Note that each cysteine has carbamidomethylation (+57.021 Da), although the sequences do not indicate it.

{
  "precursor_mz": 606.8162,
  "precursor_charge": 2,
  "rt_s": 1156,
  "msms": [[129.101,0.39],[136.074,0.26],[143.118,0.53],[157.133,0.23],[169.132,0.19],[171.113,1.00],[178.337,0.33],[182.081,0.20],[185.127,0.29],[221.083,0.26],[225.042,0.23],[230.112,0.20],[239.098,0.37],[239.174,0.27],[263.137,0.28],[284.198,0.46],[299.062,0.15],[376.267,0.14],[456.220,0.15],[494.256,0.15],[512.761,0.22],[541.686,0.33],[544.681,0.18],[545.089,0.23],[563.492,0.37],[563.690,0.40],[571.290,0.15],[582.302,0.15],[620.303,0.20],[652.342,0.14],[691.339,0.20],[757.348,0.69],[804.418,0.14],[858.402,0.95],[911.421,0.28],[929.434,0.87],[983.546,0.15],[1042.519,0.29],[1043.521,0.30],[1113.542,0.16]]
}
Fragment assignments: y1 182.08 | y5 571.29 | y7 757.35 | y8 858.40 | y9 929.43 | y10 1042.52 | y11 1113.54 | b2 171.11 | b3 284.20 | y9-18 911.42 | y9-18^2+ 456.22 | y10-18^2+ 512.76 | a2 143.12 | int AL-28 157.13 | int AL 185.13 | int ATG 230.11 | imm(Y) 136.07 | y10 13C 1043.52
Leading candidate: VALATGEKGFGY
How sure: almost certain
Not ruled out: none in contention
Modified residues: none
Chemical formula: C56H85N13O17
Monoisotopic mass: 1211.6186 Da
Precursor error: -0.7 ppm
Share of listed intensity explained: 58%
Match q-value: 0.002
Species: Homo sapiens
Residues whose order the peaks leave open: G6-E7, K8-G11

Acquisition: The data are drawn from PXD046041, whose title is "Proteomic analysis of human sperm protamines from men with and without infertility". The sample is from Homo sapiens. Conditions of this sample: material: sperm; extract: acid-extracted protamines, gel bands of protamine 1 and 2. Proteins were cut into peptides with chymotrypsin. Acquired on Orbitrap Fusion Lumos.